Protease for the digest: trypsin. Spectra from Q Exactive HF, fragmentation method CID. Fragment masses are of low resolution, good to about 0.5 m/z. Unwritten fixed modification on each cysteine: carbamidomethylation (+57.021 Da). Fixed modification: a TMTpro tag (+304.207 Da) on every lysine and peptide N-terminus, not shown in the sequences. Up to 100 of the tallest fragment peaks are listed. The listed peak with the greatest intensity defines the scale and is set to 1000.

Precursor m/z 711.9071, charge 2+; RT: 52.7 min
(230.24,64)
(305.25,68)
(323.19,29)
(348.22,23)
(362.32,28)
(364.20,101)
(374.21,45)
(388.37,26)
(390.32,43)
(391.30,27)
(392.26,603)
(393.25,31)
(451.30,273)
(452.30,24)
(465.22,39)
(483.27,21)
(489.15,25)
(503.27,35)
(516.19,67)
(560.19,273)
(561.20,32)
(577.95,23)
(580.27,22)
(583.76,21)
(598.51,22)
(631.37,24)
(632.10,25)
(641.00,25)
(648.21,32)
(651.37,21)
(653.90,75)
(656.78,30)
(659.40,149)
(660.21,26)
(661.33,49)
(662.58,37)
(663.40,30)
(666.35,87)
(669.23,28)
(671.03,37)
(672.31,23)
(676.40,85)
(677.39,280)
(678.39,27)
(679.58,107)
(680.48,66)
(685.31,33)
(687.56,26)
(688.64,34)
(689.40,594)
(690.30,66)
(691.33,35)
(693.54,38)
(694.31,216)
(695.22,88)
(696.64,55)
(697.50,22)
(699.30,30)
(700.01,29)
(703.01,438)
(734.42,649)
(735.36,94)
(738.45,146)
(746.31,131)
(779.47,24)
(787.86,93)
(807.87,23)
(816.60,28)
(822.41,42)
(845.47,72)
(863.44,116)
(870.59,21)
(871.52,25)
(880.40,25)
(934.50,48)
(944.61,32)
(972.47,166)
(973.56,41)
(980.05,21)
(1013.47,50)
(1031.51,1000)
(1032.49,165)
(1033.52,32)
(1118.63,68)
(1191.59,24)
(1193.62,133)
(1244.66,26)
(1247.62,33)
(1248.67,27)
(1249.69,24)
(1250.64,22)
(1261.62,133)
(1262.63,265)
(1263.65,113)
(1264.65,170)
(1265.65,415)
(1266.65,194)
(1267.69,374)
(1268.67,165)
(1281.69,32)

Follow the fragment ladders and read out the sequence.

The precursor at m/z 711.9071, charge 2+, has a neutral mass of 1421.800 Da.

The y-ion series, read from the C-terminus, with a start of 19.018 (water plus a proton):
y1 451.30: +432.28 = K(+304.21)
y2 580.27: +128.97 = E
y3 677.39: +97.12 = P
y4 734.42: +57.03 = G
y5 863.44: +129.02 = E
y6 934.50: +71.06 = A
y7 1031.51: +97.01 = P
From the end of the y ladder to the whole peptide (MH+): 391.30 = S with the terminal +304.21

Reading from the N-terminal end, the b series starts at a proton (1.007):
b1 392.26: +391.25 = S with the terminal +304.21
b3 560.19: +167.93 = a gap that fits A + P (order open)
b4 689.40: +129.21 = E
b5 746.31: +56.91 = G
b7 972.47: +226.16 = a gap that fits E + P, or L/I + L/I (order open)
Last b -> MH+ - H2O (whole peptide): 432.33 = K(+304.21)

Matched peptide: SPAEGPEK. Calculated mass: 1421.801 Da.

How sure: very high
Peak annotations:
451.30 → y1 +K
580.27 → y2 +E
677.39 → y3 +P
734.42 → y4 +G
863.44 → y5 +E
934.50 → y6 +A
1031.51 → y7 +P
392.26 → b1 +S
560.19 → b3 +PA
689.40 → b4 +E
746.31 → b5 +G
972.47 → b7 +PE
659.40 → y3-H2O
845.47 → y5-H2O
1013.47 → y7-H2O
364.20 → a1
661.33 → a4
703.01 → prec-H2O²⁺
393.25 → b1 M+1
452.30 → y1 M+1
561.20 → b3 M+1
660.21 → y3-H2O M+1
678.39 → y3 M+1
690.30 → b4 M+1
735.36 → y4 M+1
973.56 → b7 M+1
1032.49 → y7 M+1